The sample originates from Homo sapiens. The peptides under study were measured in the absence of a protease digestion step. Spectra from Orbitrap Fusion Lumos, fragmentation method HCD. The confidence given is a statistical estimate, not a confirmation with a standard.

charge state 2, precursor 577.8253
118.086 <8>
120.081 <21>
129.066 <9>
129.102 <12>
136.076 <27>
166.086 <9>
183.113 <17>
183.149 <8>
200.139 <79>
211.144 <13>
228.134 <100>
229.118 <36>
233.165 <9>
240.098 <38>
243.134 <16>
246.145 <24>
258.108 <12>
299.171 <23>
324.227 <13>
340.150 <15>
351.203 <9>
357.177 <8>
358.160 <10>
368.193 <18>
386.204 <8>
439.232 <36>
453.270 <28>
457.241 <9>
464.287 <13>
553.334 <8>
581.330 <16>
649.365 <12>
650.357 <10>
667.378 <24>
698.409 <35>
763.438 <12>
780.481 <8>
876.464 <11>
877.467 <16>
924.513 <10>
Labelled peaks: y1 118.09, int. PL-CO 183.15, a2 200.14, int. PL 211.14, b2 228.13, y2-NH3 229.12, int. EQ-H2O 240.10, int. LE 243.13, y2 246.15, int. EQ 258.11, b3 299.17, int. PLL 324.23, y3-H2O 357.18, y3-NH3 358.16, b4-H2O 368.19, b4 386.20, b5-H2O 439.23, int. PLLE 453.27, b5 457.24, int. PLLEQ 581.33, b7-H2O 649.37, b7-NH3 650.36, b7 667.38, y6 698.41, b8-NH3 763.44
Peptide call: NLASAPLLEQV
Certainty: very high, 99%
PTMs: none | Theoretical neutral mass: 1153.6343 Da | Explained intensity: 75% | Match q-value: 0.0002 | From protein: Sterol 26-hydroxylase, mitochondrial (CYP27A1, Q02318) | Organism: Homo sapiens | Neutral mass: 1153.636 Da | Order not fixed by the main ion series: N1-L2, P6-L7, L8-E9